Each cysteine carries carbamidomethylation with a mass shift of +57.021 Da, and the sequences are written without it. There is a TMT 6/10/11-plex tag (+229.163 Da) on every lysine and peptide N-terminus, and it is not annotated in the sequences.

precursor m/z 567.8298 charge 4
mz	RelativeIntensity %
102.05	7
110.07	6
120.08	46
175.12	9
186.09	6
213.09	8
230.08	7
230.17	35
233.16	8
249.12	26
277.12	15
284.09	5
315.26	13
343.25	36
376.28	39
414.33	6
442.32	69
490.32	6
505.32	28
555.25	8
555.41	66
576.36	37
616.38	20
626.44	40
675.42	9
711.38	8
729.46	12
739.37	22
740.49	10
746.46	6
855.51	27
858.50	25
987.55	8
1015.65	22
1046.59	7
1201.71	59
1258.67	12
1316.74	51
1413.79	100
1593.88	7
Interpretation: IVLANDPDADRLAVAEK
Assignment confidence: very strong
Mods: only the fixed ones | Calculated monoisotopic mass: 2267.2891 Da | Cleavages seen: 14 of 16 | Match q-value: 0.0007 | Protein match: Phosphopentomutase (PGM2, Q96G03) | Observed mass: 2267.290 Da
Peak labels:
y1 376.28
y2 505.32
y3 576.36
y4 675.42
y5 746.46
y7 1015.65
y9 1201.71
y10 1316.74
y11 1413.79
b1 343.25
b2 442.32
b3 555.41
b4 626.44
b5 740.49
b6 855.51
b13 1593.88
a1 315.26
a2 414.33
int AN 186.09
int DP 213.09
int ND 230.08
int PDADR 555.25
immonium E 102.05
intact tag 230.17

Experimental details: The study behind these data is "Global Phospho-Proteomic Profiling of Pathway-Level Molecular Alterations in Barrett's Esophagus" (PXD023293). The analysed material came from Homo sapiens. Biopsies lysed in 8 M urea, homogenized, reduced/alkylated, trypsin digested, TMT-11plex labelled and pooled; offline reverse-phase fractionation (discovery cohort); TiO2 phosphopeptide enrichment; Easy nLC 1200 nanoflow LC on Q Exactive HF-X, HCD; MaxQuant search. Conditions of this sample: material: esophageal biopsy; multiplexed: Barrett's esophagus, paired adjacent normal and non-Barrett's control biopsies. The digest was prepared with trypsin. The mass spectrometer was Q Exactive HF-X. Peaks come from MaxQuant's processed lists, in which most multiply charged fragments are given as 1+.